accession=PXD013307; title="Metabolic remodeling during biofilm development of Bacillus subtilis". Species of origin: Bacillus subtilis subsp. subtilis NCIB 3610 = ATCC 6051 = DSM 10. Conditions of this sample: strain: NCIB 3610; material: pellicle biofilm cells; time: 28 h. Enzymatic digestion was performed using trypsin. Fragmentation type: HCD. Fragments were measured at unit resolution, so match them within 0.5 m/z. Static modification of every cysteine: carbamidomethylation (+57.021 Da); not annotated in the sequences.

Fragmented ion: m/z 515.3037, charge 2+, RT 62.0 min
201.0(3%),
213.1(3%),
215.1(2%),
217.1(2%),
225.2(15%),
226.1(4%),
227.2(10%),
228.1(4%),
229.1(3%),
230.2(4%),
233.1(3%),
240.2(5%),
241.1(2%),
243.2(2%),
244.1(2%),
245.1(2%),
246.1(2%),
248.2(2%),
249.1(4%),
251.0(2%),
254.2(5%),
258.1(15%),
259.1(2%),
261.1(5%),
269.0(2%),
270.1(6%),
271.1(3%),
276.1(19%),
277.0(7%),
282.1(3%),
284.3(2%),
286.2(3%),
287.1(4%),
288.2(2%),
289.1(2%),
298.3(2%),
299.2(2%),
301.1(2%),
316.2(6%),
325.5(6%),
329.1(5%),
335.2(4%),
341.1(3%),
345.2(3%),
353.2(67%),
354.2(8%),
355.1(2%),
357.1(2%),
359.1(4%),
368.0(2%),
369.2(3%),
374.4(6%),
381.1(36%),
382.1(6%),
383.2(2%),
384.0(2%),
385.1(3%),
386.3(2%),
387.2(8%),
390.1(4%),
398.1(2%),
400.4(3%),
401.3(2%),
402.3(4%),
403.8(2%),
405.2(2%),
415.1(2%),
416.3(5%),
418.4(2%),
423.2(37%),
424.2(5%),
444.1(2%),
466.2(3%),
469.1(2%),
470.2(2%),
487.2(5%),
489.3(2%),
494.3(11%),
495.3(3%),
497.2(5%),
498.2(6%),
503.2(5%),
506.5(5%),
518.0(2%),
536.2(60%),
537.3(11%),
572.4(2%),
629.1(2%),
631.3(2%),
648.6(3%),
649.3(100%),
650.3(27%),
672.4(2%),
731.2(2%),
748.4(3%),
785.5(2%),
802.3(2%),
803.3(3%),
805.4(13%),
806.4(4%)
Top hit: [Gln->pyro-Glu]-QLGVILFEK - 0.99
Backbone bonds with an ion: 6 of 8 | Organism: Bacillus subtilis | Neutral mass: 1028.593 Da
Explained peaks: 276.1 (y2); 423.2 (y3); 536.2 (y4); 649.3 (y5); 748.4 (y6); 805.4 (y7); 225.2 (b2); 282.1 (b3); 381.1 (b4); 494.3 (b5); 258.1 (y2-H2O); 353.2 (a4); 382.1 (b4 iso1); 424.2 (y3 iso1); 495.3 (b5 iso1); 537.3 (y4 iso1); 650.3 (y5 iso1); 806.4 (y7 iso1)